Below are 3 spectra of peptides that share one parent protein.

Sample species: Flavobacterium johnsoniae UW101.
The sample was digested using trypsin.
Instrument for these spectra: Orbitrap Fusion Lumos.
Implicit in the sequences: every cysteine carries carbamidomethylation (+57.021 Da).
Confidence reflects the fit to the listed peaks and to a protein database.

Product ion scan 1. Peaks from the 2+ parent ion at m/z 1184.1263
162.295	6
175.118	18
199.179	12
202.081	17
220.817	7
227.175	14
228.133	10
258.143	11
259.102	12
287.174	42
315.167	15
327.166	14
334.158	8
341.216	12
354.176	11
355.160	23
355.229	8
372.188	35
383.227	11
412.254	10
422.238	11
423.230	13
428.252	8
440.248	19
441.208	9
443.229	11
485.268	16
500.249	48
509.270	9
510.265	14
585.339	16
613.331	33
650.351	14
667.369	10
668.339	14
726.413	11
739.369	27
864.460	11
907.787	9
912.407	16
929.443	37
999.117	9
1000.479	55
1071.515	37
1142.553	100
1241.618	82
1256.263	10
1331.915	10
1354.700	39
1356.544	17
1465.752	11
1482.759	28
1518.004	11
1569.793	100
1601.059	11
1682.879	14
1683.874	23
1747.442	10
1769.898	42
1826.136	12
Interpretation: ILNSGLSISQLVAAAW[+3.9949]ASASTFR
Certainty: highly likely
Interpreted peaks: 1569.793 is y15, 1142.553 is y11, 1241.618 is y12, 1000.479 is y9, 1769.898 is y17, 1354.700 is y13, 1071.515 is y10, 929.443 is y8, 372.188 is LNSG internal, 1482.759 is y14, 739.369 is y7, 1683.874 is y16+i, 175.118 is y1, 202.081 is NS internal, 485.268 is b5, 912.407 is y8-NH3, 510.265 is y4, 227.175 is b2, 1682.879 is y16, 668.339 is y6, 423.230 is y3, 199.179 is a2, 259.102 is NSG internal, 341.216 is b3, 258.143 is SGL internal, 228.133 is LN internal, 667.369 is b7-H2O, 412.254 is QLVA internal, 355.229 is LVAA internal, 428.252 is b4

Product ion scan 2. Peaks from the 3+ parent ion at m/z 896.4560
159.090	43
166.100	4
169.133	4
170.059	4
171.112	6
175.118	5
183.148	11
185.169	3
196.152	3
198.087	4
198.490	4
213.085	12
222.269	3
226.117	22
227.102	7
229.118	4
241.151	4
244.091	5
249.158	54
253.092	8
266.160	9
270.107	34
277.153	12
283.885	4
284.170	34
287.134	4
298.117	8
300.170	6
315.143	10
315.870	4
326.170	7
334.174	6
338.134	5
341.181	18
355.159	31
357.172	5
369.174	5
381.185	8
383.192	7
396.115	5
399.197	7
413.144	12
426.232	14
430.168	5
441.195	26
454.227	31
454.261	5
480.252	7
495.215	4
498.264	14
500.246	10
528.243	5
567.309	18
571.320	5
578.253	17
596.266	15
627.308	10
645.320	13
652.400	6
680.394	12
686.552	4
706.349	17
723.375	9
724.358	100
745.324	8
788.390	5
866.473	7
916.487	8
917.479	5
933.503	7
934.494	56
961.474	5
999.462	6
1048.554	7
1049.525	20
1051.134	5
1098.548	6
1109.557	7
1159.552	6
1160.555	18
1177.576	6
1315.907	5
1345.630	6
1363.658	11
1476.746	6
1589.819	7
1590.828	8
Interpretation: YLGPDVPQEVLLWQDPIPEVN[+0.9840]HK
Certainty: almost certain
Interpreted peaks: 724.358 is y6, 934.494 is y8, 249.158 is a2, 159.090 is Imm-W, 270.107 is GPD internal, 284.170 is y2, 454.227 is VPQE internal, 355.159 is PQE internal, 441.195 is PEVN[+0.9840] internal, 226.117 is PQ internal, 1049.525 is y9, 1160.555 is y10-NH3, 567.309 is PQEVL internal, 706.349 is y6-H2O, 578.253 is PEVN[+0.9840]H internal, 498.264 is y4, 645.320 is b6, 277.153 is b2, 213.085 is PD internal, 680.394 is PQEVLL internal, 1363.658 is y11, 627.308 is y5, 315.143 is WQ internal, 266.160 is y2-H2O, 381.185 is y3-H2O, 916.487 is y8-H2O, 253.092 is N[+0.9840]H internal, 1590.828 is y13+i, 399.197 is y3, 326.170 is DPI internal, 227.102 is PE internal, 1589.819 is y13, 383.192 is LGPD internal, 480.252 is y4-H2O, 1098.548 is b10, 999.462 is b9, 300.170 is LW internal, 1476.746 is y12, 171.112 is LG internal, 1177.576 is y10, 334.174 is b3, 369.174 is GPDV internal, 244.091 is QD internal, 430.168 is WQD internal, 528.243 is b5-H2O, 357.172 is QEV internal, 229.118 is EV internal

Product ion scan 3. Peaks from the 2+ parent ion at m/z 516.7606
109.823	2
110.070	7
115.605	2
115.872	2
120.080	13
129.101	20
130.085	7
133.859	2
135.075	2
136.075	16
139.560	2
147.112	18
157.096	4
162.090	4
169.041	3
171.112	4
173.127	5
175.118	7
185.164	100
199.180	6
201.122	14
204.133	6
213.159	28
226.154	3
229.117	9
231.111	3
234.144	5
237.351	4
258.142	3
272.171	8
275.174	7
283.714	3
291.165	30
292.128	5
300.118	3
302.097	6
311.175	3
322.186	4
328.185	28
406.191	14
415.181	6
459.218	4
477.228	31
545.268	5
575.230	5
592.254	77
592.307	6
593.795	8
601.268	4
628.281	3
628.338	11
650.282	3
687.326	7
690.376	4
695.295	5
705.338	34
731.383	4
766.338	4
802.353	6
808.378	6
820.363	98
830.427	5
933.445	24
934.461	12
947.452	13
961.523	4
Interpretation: VLDIN[+0.9840]ADGSK
Certainty: almost certain
Interpreted peaks: 185.164 is a2, 820.363 is y8, 592.254 is y6, 705.338 is y7, 477.228 is y5, 291.165 is y3, 328.185 is b3, 213.159 is b2, 933.445 is y9, 129.101 is y1-H2O, 147.112 is y1, 201.122 is LD-CO internal, 406.191 is y4, 229.117 is LD internal, 687.326 is y7-H2O, 130.085 is y1-NH3, 802.353 is y8-H2O, 302.097 is N[+0.9840]AD internal, 415.181 is DIN[+0.9840]A internal, 575.230 is y6-NH3, 234.144 is y2, 459.218 is y5-H2O

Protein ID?
Catalase-peroxidase (katG, A5FD11).

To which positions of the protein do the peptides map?
YLGPDVPQEVLLWQDPIPEVNHK (443-465), ILNSGLSISQLVAAAWASASTFR (479-501), VLDINADGSK (649-658).

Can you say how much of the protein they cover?
That is 56 of 757 residues, so 7%.